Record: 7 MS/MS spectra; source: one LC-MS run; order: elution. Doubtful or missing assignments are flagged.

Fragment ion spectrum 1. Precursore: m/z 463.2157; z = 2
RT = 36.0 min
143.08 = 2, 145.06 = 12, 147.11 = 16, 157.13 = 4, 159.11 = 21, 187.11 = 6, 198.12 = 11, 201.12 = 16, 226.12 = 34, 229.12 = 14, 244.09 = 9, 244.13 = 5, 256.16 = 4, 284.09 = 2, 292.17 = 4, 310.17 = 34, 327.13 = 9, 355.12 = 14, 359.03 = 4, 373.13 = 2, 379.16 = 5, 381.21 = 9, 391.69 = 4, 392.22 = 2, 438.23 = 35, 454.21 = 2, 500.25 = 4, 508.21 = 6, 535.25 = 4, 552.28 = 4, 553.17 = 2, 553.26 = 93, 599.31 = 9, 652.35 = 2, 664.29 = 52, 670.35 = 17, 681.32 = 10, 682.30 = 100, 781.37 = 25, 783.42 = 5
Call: no reliable match

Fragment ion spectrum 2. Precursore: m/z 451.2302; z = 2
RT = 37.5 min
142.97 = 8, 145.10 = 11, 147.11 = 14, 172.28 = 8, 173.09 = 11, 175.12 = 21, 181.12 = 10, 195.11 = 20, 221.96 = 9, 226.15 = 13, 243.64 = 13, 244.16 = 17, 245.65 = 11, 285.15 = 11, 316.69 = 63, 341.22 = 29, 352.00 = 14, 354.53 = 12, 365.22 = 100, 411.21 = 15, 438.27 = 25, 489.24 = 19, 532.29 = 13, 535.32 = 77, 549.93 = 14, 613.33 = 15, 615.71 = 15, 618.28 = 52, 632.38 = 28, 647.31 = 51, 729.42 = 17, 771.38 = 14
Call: no reliable match

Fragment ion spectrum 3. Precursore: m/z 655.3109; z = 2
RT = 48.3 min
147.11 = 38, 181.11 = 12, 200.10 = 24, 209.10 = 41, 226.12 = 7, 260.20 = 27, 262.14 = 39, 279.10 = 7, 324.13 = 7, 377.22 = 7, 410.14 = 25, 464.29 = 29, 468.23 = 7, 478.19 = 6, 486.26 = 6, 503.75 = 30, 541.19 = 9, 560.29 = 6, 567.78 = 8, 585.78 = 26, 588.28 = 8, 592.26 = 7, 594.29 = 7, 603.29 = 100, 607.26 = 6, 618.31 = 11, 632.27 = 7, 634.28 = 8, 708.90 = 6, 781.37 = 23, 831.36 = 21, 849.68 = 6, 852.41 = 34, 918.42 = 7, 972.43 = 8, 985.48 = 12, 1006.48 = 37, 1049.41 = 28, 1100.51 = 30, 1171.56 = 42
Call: no confident match

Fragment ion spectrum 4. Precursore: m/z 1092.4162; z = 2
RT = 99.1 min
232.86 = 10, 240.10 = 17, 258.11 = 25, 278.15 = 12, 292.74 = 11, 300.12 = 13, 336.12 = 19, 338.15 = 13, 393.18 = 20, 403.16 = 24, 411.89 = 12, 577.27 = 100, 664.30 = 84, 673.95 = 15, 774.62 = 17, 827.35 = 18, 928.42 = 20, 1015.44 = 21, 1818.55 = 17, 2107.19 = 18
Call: no peptide assigned

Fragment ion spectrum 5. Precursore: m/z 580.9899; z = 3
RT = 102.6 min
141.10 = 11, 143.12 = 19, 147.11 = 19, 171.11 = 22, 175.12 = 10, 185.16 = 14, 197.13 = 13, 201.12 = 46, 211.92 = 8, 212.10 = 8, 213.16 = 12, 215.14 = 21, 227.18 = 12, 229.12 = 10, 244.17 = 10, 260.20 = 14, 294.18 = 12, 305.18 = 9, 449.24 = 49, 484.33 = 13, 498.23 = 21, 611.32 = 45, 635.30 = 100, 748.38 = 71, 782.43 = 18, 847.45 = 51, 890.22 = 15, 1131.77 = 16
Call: VAPSQANILVLGESGTGK
Posterior probability: 0.90
What each peak is: a2 (143.12), y1 (147.11), b2 (171.11), int LV-CO (185.16), int LV (213.16), int IL (227.18), y3 (305.18), y5 (449.24), int PSQAN (498.23), int PSQANI (611.32), y7 (635.30), y8 (748.38), y9 (847.45)

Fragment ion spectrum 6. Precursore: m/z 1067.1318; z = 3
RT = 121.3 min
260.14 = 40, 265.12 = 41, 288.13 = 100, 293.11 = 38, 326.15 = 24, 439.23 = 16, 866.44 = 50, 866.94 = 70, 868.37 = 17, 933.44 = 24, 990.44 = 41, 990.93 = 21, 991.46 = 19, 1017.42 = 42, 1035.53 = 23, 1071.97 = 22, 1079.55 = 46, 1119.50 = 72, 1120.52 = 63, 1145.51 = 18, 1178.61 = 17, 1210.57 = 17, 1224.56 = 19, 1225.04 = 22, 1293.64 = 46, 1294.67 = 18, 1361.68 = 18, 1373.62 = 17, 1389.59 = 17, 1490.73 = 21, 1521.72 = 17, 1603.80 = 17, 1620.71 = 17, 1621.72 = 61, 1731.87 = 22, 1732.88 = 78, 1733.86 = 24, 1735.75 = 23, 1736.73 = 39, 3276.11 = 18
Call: no peptide assigned

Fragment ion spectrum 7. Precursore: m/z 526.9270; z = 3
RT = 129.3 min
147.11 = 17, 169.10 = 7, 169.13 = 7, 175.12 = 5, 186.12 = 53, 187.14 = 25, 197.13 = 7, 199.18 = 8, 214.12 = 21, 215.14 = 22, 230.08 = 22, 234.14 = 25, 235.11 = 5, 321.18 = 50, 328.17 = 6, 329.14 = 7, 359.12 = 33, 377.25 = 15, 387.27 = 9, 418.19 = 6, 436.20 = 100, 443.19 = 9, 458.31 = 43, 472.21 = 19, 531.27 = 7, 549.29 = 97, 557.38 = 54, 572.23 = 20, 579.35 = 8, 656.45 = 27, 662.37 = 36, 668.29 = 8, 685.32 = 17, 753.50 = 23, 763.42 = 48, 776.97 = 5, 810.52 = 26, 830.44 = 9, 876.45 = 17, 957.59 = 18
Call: unassigned

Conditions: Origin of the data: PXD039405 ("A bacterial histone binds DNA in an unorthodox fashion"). The protease here was trypsin. Acquired with HCD fragmentation.